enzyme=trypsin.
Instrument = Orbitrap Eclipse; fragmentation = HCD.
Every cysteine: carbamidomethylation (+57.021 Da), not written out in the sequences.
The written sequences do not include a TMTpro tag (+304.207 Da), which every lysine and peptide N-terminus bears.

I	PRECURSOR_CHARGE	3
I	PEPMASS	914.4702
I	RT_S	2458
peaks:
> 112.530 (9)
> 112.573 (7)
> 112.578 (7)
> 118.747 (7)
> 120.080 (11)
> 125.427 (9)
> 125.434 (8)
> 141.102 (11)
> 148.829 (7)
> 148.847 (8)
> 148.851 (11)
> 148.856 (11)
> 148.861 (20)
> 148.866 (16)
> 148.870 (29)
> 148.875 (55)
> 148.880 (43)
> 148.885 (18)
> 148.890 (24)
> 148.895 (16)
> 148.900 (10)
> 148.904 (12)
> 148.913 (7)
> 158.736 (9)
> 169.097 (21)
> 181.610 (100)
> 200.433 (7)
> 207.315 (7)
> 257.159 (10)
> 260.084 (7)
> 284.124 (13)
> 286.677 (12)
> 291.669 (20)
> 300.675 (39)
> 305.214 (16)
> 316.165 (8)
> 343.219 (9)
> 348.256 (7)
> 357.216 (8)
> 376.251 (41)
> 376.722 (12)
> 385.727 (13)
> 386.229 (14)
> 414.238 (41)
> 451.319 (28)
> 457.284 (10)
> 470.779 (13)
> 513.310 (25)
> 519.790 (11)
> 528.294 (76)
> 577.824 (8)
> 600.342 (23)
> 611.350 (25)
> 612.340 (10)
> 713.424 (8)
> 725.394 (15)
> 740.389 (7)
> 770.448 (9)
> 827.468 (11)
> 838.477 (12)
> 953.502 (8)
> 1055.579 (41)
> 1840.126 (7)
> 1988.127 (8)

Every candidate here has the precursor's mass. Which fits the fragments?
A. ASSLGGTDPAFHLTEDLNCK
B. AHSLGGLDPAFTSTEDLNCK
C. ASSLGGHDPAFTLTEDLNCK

Candidate B: AHSLGGLDPAFTSTEDLNCK. Number of matched b and y ions: 6 for A, 20 for B and 6 for C.

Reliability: very strong
Marked peaks:
mz,ion
120.080,imm F
141.102,internal PA-CO
169.097,internal PA
257.159,b2(2+)
284.124,internal DPA
291.669,b3-H2O(2+)
300.675,b3(2+)
305.214,whole tag
316.165,internal PAF
348.256,a1
357.216,b4(2+)
376.251,b1
376.722,b5-H2O(2+)
385.727,b5(2+)
414.238,b6(2+)
451.319,y1
470.779,b7(2+)
513.310,b2
528.294,b8(2+)
600.342,b3
611.350,y2
612.340,b10(2+)
713.424,b4
725.394,y3
770.448,b5
827.468,b6
838.477,y4
953.502,y5
1055.579,b8